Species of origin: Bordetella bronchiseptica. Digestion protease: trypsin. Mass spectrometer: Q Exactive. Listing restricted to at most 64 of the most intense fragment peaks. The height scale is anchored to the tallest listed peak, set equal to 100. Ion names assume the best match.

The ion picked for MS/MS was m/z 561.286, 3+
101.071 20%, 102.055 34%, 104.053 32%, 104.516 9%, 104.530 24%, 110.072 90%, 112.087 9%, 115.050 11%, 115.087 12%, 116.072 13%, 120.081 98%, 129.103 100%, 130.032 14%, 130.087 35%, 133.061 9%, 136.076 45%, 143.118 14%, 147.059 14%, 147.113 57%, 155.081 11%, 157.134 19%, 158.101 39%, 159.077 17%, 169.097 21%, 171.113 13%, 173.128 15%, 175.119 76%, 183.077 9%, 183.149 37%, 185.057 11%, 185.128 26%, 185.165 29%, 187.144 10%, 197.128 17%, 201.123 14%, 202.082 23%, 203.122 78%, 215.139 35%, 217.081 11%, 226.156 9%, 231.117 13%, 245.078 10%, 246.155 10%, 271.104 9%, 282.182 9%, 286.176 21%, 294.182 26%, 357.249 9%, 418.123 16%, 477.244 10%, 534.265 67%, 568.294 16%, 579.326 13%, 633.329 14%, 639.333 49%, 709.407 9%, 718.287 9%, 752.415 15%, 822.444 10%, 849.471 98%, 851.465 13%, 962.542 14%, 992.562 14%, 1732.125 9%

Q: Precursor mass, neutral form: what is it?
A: Subtract 1.00728 from the m/z and multiply the result by 3: 1680.836 Da.

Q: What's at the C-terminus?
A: Arginine, symbol R.

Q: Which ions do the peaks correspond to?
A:
104.05	Imm-M
110.07	Imm-H
112.09	Imm-R-NH3
175.12	y1
203.12	a2
231.12	b2
246.16	y2
282.18	int(PIA)
568.29	y5
639.33	y6
752.42	y7
849.47	y8
962.54	y9

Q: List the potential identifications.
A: MVNSSNSLPIAANHAR - 0.99

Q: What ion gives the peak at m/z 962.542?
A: m/z 962.542 represents y9, namely the last 9 residues (LPIAANHAR), charge 1+.

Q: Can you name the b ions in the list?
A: b2.

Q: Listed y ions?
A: y1, y2, y5, y6, y7, y8 and y9.